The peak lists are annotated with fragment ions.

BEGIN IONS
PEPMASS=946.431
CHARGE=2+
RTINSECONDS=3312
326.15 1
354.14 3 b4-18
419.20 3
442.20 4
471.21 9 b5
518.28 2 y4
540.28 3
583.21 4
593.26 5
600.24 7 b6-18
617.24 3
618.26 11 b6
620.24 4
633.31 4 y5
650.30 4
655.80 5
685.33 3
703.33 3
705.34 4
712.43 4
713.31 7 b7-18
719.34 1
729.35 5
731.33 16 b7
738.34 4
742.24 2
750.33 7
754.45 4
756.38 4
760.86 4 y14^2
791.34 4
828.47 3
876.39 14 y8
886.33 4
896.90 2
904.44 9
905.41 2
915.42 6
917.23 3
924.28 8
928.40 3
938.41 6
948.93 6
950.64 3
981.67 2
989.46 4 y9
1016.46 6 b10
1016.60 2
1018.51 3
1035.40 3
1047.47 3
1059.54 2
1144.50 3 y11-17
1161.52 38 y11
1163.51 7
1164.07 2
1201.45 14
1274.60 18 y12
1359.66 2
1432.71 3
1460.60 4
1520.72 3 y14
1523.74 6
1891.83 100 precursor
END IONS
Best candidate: EGANVM[Oxidation]IN[Deamidated]GLGDADEIEK [45%]
Observed mass: 1890.847 Da

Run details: The proteins were cleaved with trypsin. The mass spectrometer used for acquisition was timsTOF Pro.